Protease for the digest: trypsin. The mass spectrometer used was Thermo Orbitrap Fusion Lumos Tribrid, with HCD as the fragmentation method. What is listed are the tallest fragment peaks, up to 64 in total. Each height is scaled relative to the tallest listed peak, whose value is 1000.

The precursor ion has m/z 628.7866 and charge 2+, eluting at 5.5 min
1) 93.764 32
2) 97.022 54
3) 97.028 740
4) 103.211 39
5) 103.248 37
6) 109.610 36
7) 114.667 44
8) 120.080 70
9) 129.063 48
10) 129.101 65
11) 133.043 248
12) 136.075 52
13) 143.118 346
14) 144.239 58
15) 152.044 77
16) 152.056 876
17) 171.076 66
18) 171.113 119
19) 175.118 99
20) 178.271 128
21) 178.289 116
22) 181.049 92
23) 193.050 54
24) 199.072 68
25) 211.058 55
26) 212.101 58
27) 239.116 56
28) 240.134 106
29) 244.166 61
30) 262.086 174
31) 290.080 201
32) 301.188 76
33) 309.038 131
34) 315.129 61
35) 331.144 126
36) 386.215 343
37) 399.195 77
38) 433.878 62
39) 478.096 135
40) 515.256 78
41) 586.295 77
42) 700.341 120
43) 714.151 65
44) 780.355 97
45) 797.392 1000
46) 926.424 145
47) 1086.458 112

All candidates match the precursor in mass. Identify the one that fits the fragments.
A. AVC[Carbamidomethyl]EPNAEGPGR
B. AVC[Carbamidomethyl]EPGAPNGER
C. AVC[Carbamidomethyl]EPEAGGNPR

Option A.

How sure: 99%
Ions assigned:
ion	m/z
imm. C(cam)	133.043
a2	143.118
b2	171.113
y1	175.118
int(GPG)	212.101
int(NAE)	315.129
b3	331.144
y4	386.215
y8 2+	399.195
y5	515.256
y6	586.295
y7	700.341
y8-NH3	780.355
y8	797.392
y9	926.424
y10	1086.458